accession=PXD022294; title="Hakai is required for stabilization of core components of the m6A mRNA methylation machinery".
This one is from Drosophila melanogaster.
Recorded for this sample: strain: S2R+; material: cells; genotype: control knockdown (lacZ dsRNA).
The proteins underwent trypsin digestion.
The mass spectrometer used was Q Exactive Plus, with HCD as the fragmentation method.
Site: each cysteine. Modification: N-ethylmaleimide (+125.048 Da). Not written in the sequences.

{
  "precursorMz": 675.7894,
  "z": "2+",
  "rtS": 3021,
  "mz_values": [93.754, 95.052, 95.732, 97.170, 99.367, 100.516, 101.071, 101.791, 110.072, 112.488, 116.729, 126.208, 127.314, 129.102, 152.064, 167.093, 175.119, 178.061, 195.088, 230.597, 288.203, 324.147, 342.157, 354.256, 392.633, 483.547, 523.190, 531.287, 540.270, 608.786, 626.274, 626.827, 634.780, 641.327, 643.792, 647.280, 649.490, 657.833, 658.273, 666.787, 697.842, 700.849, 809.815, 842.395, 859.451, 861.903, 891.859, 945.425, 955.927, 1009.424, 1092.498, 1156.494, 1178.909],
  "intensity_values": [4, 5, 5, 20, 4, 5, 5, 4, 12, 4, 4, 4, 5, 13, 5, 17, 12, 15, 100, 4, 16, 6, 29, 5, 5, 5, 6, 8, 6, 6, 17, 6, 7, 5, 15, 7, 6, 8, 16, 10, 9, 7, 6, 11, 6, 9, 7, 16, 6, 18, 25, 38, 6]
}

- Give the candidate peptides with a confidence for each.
  1. GHFTDM(ox)DNEIR, confident

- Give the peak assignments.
  - 195.09: b2
- 1156.49: y9
- 342.16: b3
- 1092.50: y9-CH4SO
- 1009.42: y8
- 167.09: a2
- 288.20: y2
- 945.43: y8-CH4SO
- 643.79: precursor-CH4SO 2+
- 175.12: y1
- 110.07: imm H
- 666.79: precursor-H2O 2+
- 531.29: y4
- 647.28: y10 2+
- 324.15: b3-H2O
- 523.19: b9-H2O 2+

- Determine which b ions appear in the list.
  b2 and b3.

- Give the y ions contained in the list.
  y1, y2, y4, y8, y9 and y10.

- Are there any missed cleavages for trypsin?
  Zero missed sites.